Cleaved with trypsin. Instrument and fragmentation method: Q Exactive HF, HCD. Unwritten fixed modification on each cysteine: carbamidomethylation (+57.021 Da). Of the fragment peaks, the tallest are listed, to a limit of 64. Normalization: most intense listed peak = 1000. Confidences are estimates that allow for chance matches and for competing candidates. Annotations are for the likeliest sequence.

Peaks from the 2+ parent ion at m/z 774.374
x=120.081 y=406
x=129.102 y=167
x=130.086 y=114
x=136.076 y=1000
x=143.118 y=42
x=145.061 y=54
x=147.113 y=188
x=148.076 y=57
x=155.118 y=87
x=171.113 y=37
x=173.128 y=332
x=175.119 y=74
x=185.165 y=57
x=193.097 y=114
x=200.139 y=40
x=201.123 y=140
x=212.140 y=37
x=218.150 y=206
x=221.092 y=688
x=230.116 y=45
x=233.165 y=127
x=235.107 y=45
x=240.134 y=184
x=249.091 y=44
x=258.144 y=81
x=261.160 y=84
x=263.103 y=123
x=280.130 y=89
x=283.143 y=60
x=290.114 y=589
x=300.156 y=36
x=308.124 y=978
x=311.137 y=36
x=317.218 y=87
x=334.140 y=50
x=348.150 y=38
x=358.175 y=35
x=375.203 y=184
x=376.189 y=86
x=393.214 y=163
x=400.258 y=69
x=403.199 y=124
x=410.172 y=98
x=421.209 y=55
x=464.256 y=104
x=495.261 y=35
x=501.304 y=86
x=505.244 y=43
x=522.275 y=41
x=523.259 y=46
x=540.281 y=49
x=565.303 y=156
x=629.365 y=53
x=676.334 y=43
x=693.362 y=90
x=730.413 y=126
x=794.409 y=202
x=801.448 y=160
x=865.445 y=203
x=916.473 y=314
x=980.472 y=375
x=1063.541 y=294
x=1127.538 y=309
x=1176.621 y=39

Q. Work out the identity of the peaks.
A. {"y1 +K": 147.113, "y4 +MVS": 464.256, "y5 +T": 565.303, "y6 +Q": 693.362, "y7 +T": 794.409, "y8 +A": 865.445, "y9 +D": 980.472, "y10 +F": 1127.538, "b2 +YG": 221.092, "b3 +S": 308.124, "b4 +L": 421.209, "y1-18": 129.102, "y1-17": 130.086, "y6-17": 676.334, "b3-18": 290.114, "b4-18": 403.199, "a2": 193.097, "a3": 280.130, "a4": 393.214, "internal-GS": 145.061, "internal-SL-28": 173.128, "internal-SL": 201.123, "internal-LF-28": 233.165, "internal-FD-28": 235.107, "internal-GSL-18": 240.134, "internal-GSL": 258.144, "internal-LF": 261.160, "internal-FD": 263.103, "internal-FDA": 334.140, "internal-LFD": 376.189, "Imm-F": 120.081, "Imm-Y": 136.076}

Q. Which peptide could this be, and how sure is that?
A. YGSLFDATQTMVSK - secure, 99%

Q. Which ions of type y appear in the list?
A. y1, y4, y5, y6, y7, y8, y9 and y10.

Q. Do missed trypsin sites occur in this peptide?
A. None present.

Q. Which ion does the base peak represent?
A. The peak at m/z 136.076 belongs to Imm-Y, i.e. the immonium ion of tyrosine.

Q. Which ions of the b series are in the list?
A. b2, b3 and b4.